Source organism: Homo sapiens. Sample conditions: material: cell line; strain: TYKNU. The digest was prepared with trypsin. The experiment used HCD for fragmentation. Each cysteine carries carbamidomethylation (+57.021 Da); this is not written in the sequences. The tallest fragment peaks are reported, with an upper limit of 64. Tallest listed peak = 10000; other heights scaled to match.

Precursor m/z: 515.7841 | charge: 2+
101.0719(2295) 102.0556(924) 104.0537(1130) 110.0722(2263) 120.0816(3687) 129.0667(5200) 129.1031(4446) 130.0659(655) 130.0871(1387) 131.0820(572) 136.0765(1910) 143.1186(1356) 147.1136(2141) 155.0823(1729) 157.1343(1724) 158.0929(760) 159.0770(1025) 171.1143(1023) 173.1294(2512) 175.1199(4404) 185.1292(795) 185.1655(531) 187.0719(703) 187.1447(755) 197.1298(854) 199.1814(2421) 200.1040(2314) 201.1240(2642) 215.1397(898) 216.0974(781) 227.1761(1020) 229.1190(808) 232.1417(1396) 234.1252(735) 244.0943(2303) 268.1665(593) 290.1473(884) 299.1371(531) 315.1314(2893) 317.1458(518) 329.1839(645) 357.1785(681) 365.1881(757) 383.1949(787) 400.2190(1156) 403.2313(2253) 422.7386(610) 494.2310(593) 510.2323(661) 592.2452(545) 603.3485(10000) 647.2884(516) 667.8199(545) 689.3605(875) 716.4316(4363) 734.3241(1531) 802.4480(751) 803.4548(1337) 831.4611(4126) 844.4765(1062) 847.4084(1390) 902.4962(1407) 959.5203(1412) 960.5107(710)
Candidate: AGADLSLLDR
Match confidence: 99%
PTMs: none
Formula: C43H75N13O16
Calculated monoisotopic mass: 1029.5455 Da
Backbone bonds with an ion: 8 of 9
Protein match: Nuclear factor NF-kappa-B p105 subunit (NFKB1, P19838)
Residues: 604-613
Organism: Homo sapiens
Measured neutral mass: 1029.554 Da
Order not fixed by the main ion series: S6-L7
Identified fragments: a2 at 101.07 | b2 at 129.07 | y1-NH3 at 158.09 | internal AD-CO at 159.08 | internal LS-CO at 173.13 | y1 at 175.12 | internal AD at 187.07 | internal LL-CO at 199.18 | b3 at 200.10 | internal LS at 201.12 | internal LL at 227.18 | internal DL at 229.12 | internal GAD at 244.09 | y2 at 290.15 | b4 at 315.13 | internal GADL at 357.18 | y3 at 403.23 | y5 at 603.35 | y6 at 716.43 | y7 at 831.46 | y8 at 902.50 | y9 at 959.52